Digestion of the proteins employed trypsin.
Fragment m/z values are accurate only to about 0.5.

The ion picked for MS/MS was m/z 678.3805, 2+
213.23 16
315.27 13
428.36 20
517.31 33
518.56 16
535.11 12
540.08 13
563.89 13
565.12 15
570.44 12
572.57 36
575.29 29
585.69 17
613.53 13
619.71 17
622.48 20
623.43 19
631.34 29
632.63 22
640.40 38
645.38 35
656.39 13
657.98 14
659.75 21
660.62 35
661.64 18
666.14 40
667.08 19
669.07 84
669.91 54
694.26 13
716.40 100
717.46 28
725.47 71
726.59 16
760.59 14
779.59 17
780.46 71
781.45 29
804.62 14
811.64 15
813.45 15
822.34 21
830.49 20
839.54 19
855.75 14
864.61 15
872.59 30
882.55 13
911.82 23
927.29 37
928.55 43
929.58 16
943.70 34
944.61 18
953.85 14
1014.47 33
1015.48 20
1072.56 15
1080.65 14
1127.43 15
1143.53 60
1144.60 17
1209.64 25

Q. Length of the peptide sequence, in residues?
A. Number of residues: 12.

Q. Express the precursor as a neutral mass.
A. 1354.746 Da, the result of (m/z minus 1.00728) times 2.

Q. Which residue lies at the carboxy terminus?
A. K, that is, lysine.

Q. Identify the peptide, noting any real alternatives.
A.
1. LVAENIAQQLEK [99%]

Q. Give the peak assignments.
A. 213.23 b(2), 517.31 y(4), 572.57 y(10)^2+, 640.40 b(6), 645.38 y(5), 669.07 precursor-H2O^2+, 716.40 y(6), 717.46 y(6) M+1, 839.54 b(8), 943.70 y(8), 944.61 y(8) M+1, 1072.56 y(9), 1080.65 b(10), 1143.53 y(10), 1144.60 y(10) M+1, 1209.64 b(11)

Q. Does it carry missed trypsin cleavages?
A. Zero missed sites.

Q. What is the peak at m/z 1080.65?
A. The ion at m/z 1080.65 is b(10), corresponding to the first 10 residues (LVAENIAQQL), charge 1+.

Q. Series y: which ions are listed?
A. y4, y5, y6, y8, y9 and y10.